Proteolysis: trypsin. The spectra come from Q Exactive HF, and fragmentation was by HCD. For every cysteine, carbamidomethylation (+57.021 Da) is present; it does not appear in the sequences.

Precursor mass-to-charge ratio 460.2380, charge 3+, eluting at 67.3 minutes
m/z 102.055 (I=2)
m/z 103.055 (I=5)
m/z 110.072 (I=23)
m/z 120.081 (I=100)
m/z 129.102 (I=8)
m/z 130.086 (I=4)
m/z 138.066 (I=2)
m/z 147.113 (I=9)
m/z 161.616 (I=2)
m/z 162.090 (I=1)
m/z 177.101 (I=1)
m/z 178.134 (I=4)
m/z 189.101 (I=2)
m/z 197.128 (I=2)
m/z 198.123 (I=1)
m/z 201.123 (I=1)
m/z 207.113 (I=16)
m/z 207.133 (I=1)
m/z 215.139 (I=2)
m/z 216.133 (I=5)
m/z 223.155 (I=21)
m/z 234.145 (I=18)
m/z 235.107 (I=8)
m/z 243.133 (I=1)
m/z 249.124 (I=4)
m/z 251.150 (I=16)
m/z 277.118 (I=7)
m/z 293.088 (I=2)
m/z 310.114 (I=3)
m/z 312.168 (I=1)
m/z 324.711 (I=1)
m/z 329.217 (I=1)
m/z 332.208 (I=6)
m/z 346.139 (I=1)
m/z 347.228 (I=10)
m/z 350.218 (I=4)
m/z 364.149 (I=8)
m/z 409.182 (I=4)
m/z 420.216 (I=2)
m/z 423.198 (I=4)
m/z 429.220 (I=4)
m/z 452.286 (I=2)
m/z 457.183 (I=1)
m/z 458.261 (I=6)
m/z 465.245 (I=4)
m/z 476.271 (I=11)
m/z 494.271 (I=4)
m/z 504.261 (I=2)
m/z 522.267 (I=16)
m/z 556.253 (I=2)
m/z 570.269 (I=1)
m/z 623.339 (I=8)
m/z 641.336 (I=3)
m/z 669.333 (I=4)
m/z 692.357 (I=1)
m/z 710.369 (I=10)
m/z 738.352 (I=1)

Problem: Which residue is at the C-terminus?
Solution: Residue: lysine (K).

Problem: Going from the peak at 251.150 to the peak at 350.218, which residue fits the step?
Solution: The spacing comes out at 99.068. That corresponds to valine (V), residue mass 99.068.

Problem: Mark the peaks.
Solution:
* 102.055 = immonium E
* 110.072 = immonium H
* 120.081 = immonium F
* 129.102 = y1-18
* 130.086 = y1-17
* 147.113 = y1
* 201.123 = internal-LS
* 207.113 = internal-FS-28
* 215.139 = internal-EL-28
* 216.133 = y2-18
* 223.155 = a2
* 234.145 = y2
* 235.107 = internal-FS
* 243.133 = internal-EL
* 249.124 = internal-FE-28
* 251.150 = b2
* 277.118 = internal-FE
* 329.217 = y3-18
* 332.208 = b3-18
* 346.139 = internal-SFE-18
* 347.228 = y3
* 350.218 = b3
* 364.149 = internal-SFE
* 420.216 = y7-18^2
* 429.220 = y7^2
* 458.261 = y4-18
* 465.245 = b4
* 476.271 = y4
* 494.271 = a5
* 504.261 = b5-18
* 522.267 = b5
* 623.339 = y5
* 641.336 = a6
* 669.333 = b6
* 692.357 = y6-18
* 710.369 = y6
* 738.352 = b7-18

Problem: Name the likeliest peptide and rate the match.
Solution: {"HIVDGFSFELSK": 0.99}

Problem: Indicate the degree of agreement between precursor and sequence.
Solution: Against the calculated m/z of 460.2382, the error is -0.5 ppm.

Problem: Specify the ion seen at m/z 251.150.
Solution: m/z: 251.150 | Ion: b2 | Description: the first 2 residues (HI), charge 1+

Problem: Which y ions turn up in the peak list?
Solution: y1, y2, y3, y4, y5, y6 and y7.

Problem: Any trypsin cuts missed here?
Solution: Missed cleavages: none.